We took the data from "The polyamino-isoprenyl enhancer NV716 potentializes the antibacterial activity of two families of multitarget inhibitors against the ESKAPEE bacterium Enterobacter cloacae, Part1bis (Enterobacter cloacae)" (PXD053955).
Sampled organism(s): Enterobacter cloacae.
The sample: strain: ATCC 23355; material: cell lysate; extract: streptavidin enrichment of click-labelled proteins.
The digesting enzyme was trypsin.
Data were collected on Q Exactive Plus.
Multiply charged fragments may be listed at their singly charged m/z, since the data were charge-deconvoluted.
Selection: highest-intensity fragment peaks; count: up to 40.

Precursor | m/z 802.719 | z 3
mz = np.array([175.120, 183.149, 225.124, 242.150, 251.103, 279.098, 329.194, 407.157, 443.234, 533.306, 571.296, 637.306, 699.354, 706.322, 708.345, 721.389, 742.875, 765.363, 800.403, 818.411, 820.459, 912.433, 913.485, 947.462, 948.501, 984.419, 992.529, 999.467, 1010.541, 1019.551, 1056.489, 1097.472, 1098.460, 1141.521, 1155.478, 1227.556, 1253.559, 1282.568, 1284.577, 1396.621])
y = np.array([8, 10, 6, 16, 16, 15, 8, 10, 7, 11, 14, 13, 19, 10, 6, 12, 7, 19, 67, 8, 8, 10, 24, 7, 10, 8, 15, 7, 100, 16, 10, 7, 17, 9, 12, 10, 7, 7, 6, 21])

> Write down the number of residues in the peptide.
Its length is 21 residues.

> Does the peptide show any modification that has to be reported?
The answer is no.

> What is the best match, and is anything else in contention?
LQPDHQVEYDGNPLTQQNGPR
Certainty: 99%

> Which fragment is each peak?
1010.541  y9+
800.403  y7+
913.485  y8+
1396.621  b12+
699.354  y6+
242.150  b2+
251.103  YD-CO internal
992.529  y9-H2O+
279.098  YD internal
571.296  y5+
329.194  y3+
818.411  b7+
175.120  y1+
443.234  y4+
1282.568  b11+
947.462  b8+
225.124  b2-NH3+

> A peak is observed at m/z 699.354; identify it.
The ion observed at m/z 699.354 is y6+. It represents the last 6 residues (QQNGPR), charge 1+.